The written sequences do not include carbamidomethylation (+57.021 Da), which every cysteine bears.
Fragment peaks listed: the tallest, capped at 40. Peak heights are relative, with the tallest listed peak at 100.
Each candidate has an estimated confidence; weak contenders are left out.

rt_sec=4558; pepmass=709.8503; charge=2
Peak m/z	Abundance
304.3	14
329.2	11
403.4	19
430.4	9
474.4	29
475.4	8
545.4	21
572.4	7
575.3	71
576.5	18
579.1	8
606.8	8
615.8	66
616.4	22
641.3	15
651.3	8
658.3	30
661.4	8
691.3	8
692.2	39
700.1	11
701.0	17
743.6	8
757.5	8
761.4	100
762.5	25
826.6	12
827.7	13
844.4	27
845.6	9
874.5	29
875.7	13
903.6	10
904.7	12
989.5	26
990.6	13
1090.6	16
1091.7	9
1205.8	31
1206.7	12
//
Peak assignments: 304.3 y2 +ER | 403.4 y3 +V | 474.4 y4 +A | 575.3 y5 +T | 761.4 y6 +W | 874.5 y7 +L | 989.5 y8 +D | 1090.6 y9 +T | 1205.8 y10 +D | 329.2 b3 +VND | 430.4 b4 +T | 545.4 b5 +D | 658.3 b6 +L | 844.4 b7 +W | 743.6 y6-H2O | 651.3 y11-H2O++ | 641.3 b6-NH3 | 701.0 p-H2O++ | 475.4 y4 isotope | 576.5 y5 isotope | 762.5 y6 isotope | 845.6 b7 isotope | 875.7 y7 isotope | 990.6 y8 isotope | 1091.7 y9 isotope | 1206.7 y10 isotope
Match: VNDTDLWTAVER
Est. probability: 99%
Alternatives: none in contention
Mods: none
Chemical formula: C61H95N17O22
Calculated monoisotopic mass: 1417.6838 Da
Precursor error: +1.6 ppm
Intensity explained: 72%
Backbone bonds with an ion: 9 of 11
Source protein: AB hydrolase-1 domain-containing protein (MXAN_0824, Q1DE36)
Location: 191-202

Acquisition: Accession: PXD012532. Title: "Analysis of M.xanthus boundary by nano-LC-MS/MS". The material is from Myxococcus xanthus DK 1622. Sample details: strain: DK1622; material: colony cells from interaction zone; medium: CTT agar (1.5%); pairing: wild type with wild type (non-boundary); genotype: wild type. Proteins were subjected to digestion with trypsin. The instrument was LTQ Orbitrap Velos, and the fragmentation method was CID. Low-resolution MS/MS; allow 0.5 m/z on fragment masses.